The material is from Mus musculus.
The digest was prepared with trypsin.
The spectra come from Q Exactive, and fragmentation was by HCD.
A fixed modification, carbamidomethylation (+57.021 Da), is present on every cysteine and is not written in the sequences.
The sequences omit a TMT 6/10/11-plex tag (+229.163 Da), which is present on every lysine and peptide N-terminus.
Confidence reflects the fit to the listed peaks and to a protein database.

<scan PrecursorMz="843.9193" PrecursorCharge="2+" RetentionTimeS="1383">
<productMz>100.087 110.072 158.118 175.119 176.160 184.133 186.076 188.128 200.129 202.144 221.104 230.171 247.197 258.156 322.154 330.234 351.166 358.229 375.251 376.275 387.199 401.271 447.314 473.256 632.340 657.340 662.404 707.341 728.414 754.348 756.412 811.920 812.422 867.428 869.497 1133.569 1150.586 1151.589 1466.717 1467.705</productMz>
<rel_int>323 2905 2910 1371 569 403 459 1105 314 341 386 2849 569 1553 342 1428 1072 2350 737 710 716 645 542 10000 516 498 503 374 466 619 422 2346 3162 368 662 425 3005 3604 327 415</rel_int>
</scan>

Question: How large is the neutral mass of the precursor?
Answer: From (m/z − 1.00728) × 2 we get 1685.824 Da.

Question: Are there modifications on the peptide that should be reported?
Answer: Yes, this peptide has oxidation on M11.

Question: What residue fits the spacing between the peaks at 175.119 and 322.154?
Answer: They sit 147.035 apart, and that matches methionine (M) with oxidation (residue mass 147.035).

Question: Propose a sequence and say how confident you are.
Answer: {"QDPSVLHTEEM[Oxidation]R": "near certain, 99%"}

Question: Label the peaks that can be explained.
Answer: 110.072: H immonium; 175.119: y1; 230.171: intact tag; 258.156: y2-CH4SO; 322.154: y2; 330.234: a1; 358.229: b1; 387.199: y3-CH4SO; 473.256: b2; 657.340: b4; 728.414: a5; 754.348: y6-CH4SO; 756.412: b5; 811.920: prec-CH4SO 2+; 812.422: prec-CH4SO 2+ 13C; 867.428: y7-CH4SO; 869.497: b6; 1150.586: y10-CH4SO; 1151.589: y10-CH4SO 13C

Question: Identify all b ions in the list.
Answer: b1, b2, b4, b5 and b6.

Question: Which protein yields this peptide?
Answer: Hsc70-interacting protein (St13, Q99L47), residues 18 to 29.

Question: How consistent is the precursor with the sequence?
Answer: Error -0.3 ppm vs. calculated m/z 843.9196.

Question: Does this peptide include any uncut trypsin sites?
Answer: There are none.